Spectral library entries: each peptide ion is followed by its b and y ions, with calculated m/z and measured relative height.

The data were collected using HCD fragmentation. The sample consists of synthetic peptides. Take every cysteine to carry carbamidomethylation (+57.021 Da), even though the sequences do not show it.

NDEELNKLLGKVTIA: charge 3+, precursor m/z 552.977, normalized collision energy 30
203.139	27	y2
230.077	80	b2
304.187	8	y3
351.231	5	y7(2+)
359.120	30	b3
403.255	5	y4
407.773	2	y8(2+)
422.196	11	b7(2+)
471.821	8	y9(2+)
488.162	21	b4
528.842	16	y10(2+)
531.350	6	y5
585.384	24	y11(2+)
588.372	100	y6
601.246	14	b5
649.906	34	y12(2+)
677.372	5	b12(2+)
701.456	60	y7
714.427	61	y13(2+)
715.289	6	b6
727.896	19	b13(2+)
771.940	31	y14(2+)
814.540	17	y8
843.384	16	b7
942.635	3	y9
956.468	19	b8
1056.678	3	y10
1069.552	6	b9

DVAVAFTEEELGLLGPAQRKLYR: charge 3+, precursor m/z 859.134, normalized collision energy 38
175.119	78	y1
215.103	99	b2
286.140	100	b3
338.182	8	y2
385.208	14	b4
456.245	5	b5
516.309	6	y8(2+)
544.820	10	y9(2+)
579.361	8	y4
601.362	5	y10(2+)
657.904	6	y11(2+)
686.415	18	y12(2+)
742.957	22	y13(2+)
807.478	17	y14(2+)
871.999	24	y15(2+)
936.521	14	y16(2+)
987.044	35	y17(2+)
1060.579	39	y18(2+)
1096.097	61	y19(2+)
1145.631	14	y20(2+)
1181.150	9	y21(2+)

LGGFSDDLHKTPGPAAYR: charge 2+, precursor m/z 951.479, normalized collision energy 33
171.113	2	b2
175.119	10	y1
228.134	5	b3
338.182	3	y2
375.203	2	b4
409.219	3	y3
549.296	4	y10(2+)
577.309	5	y5
605.838	5	y11(2+)
634.331	7	y6
663.352	9	y12(2+)
692.289	10	b7
720.865	1	y13(2+)
731.383	100	y7
764.381	5	y14(2+)
805.373	4	b8
832.431	70	y8
837.915	2	y15(2+)
866.426	8	y16(2+)
894.937	10	y17(2+)
960.526	47	y9
1070.526	27	b10
1097.585	35	y10
1171.574	12	b11
1210.669	11	y11
1325.696	6	y12
1440.723	3	y13
1527.755	2	y14

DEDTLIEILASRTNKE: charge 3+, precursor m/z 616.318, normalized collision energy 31
148.060	3	y1
245.077	100	b2
276.155	10	y2
360.104	33	b3
390.198	3	y3
403.212	7	y7(2+)
459.754	14	y8(2+)
461.151	29	b4
491.246	3	y4
516.296	22	y9(2+)
574.235	7	b5
580.817	48	y10(2+)
637.359	83	y11(2+)
647.347	5	y5
693.901	36	y12(2+)
734.379	17	y6
744.425	31	y13(2+)
801.938	72	y14(2+)
805.416	33	y7
918.500	28	y8
1031.584	14	y9
1160.627	17	y10
1273.711	3	y11

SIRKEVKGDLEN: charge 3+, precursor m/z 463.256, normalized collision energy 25
133.061	100	y1
201.123	2	b2
262.103	2	y2
307.685	2	b5(2+)
357.224	2	b3
421.266	4	b7(2+)
485.319	1	b4
507.291	7	b9(2+)
563.833	24	b10(2+)
614.362	6	b5
628.354	82	b11(2+)
713.430	1	b6

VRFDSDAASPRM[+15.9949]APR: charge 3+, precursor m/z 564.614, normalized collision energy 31
175.119	18	y1
256.177	8	b2
272.172	7	y2
343.209	8	y3
360.669	2	b6(2+)
372.203	5	y6(2+)
396.188	4	b7(2+)
403.245	2	b3
431.706	5	b8(2+)
475.222	2	b9(2+)
486.756	100	y9(2+)
490.244	3	y4
518.272	25	b4
544.269	5	y10(2+)
587.785	36	y11(2+)
601.799	4	b11(2+)
605.304	3	b5
675.317	4	b12(2+)
710.836	7	b13(2+)
718.833	24	y13(2+)
720.331	78	b6
791.368	17	b7
862.405	12	b8
949.437	6	b9

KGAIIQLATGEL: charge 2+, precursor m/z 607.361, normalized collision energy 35
132.102	91	y1
257.161	10	b3
261.145	15	y2
306.197	33	b6(2+)
318.166	13	y3
362.739	15	b7(2+)
370.245	55	b4
398.258	9	b8(2+)
419.214	18	y4
448.782	13	b9(2+)
477.293	5	b10(2+)
483.329	54	b5
490.251	7	y5
603.335	5	y6
611.388	83	b6
724.472	100	b7
795.509	90	b8
896.556	33	b9
953.578	52	b10
1082.620	44	b11

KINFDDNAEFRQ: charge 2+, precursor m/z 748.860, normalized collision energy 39
147.076	44	y1
242.186	17	b2
303.178	17	y2
356.229	11	b3
450.246	86	y3
503.298	3	b4
579.289	19	y4
650.326	25	y5
764.369	100	y6
879.396	67	y7
994.422	44	y8
1141.491	33	y9
1255.534	56	y10
1368.618	17	y11

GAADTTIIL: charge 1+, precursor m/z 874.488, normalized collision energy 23
245.186	2	y2
315.130	4	b4
416.178	13	b5
459.318	4	y4
517.225	30	b6
630.309	100	b7
743.393	74	b8

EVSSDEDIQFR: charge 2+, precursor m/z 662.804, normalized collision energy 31
175.119	22	y1
229.118	23	b2
316.150	2	b3
322.187	22	y2
450.246	36	y3
563.330	31	y4
678.357	36	y5
807.400	38	y6
922.427	36	y7
1009.458	31	y8
1096.491	100	y9
1195.559	2	y10

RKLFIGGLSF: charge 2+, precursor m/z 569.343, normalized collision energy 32
166.086	100	y1
253.118	74	y2
366.202	3	y3
386.745	12	b7(2+)
398.287	5	b3
443.287	8	b8(2+)
486.803	15	b9(2+)
545.356	10	b4
593.329	4	y6
658.440	15	b5
715.461	12	b6
772.483	51	b7
885.567	45	b8
972.599	17	b9

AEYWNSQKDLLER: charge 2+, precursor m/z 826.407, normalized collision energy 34
175.119	41	y1
201.087	59	b2
304.162	15	y2
364.150	45	b3
417.246	17	y3
494.775	9	y8(2+)
530.330	66	y4
550.230	13	b4
551.796	23	y9(2+)
644.836	39	y10(2+)
645.357	51	y5
664.273	4	b5
726.367	49	y11(2+)
751.305	3	b6
773.452	34	y6
790.889	6	y12(2+)
879.363	1	b7
901.510	28	y7
988.542	77	y8
1102.585	100	y9
1122.485	5	b9
1235.569	2	b10
1288.664	39	y10
1451.728	10	y11

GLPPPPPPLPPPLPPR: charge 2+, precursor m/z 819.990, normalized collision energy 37
171.113	2	b2
175.119	11	y1
268.166	4	b3
272.172	3	y2
365.218	2	b4
369.224	4	y3
492.305	2	y9(2+)
540.832	100	y10(2+)
559.324	2	b6
579.361	3	y5
589.358	61	y11(2+)
637.885	51	y12(2+)
676.414	10	y6
686.411	19	y13(2+)
734.937	6	y14(2+)
773.467	50	y7
886.551	7	y8
983.604	36	y9
1080.656	53	y10
1177.709	40	y11
1274.762	46	y12
1371.815	15	y13